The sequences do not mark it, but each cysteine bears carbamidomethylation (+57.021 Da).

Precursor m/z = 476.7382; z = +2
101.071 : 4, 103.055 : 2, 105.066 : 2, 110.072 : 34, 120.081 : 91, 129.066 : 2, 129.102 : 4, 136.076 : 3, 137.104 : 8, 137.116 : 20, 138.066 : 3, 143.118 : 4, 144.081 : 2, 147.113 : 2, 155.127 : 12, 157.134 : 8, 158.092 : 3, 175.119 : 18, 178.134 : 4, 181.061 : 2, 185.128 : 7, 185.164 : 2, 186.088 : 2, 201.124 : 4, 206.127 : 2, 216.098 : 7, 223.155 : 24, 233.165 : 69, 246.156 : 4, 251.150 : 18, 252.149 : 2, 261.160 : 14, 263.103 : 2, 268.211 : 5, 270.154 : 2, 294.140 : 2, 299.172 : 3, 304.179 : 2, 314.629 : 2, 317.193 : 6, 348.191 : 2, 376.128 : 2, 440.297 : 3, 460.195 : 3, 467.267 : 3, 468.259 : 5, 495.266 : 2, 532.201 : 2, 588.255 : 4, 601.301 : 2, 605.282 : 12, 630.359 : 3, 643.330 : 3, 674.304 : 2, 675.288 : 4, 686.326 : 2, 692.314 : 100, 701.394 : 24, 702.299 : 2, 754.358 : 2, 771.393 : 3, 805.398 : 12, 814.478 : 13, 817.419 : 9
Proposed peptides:
#1 FLSQCAAR (very strong)
Elemental formula: C40H65N13O12S
Precursor error: +2.3 ppm
Protein: Inositol 1,4,5-triphosphate receptor associated 2 (IRAG2, Q12912)
Position in protein: 283-290
Taxon: Homo sapiens
Precursor neutral mass: 951.462 Da
Matched peaks:
y6	692.314
immonium F	120.081
a2	233.165
y1	175.119
b2	261.160
y5	605.282
y7	805.398
internal SQ	216.098
y3	317.193
immonium Q	101.071
y5-NH3	588.255
y6-NH3	675.288
internal LS	201.124
y2	246.156
y1-NH3	158.092
y4-NH3	460.195
y6-H2O	674.304
internal SQC	376.128
b3	348.191

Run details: The sample is from Homo sapiens. Formalin-fixed paraffin-embedded tumor tissues from 20 patients with diffuse large B-cell lymphoma were profiled by super-SILAC spike-in proteomics with hybrid label-free quantification to test whether protein expression segregates the cell-of-origin subtypes (ABC vs GCB). Each patient sample was fractionated into six strong anion exchange fractions, and support vector machines were used to select discriminating proteins. Recorded for this sample: material: formalin-fixed paraffin-embedded tumor tissue; clinical group: diffuse large B-cell lymphoma; mixed: patient tumor and super-SILAC cell line standard; extract: tryptic peptides, strong anion exchange fractionation. For digestion, trypsin was used. Fragmentation was done with HCD.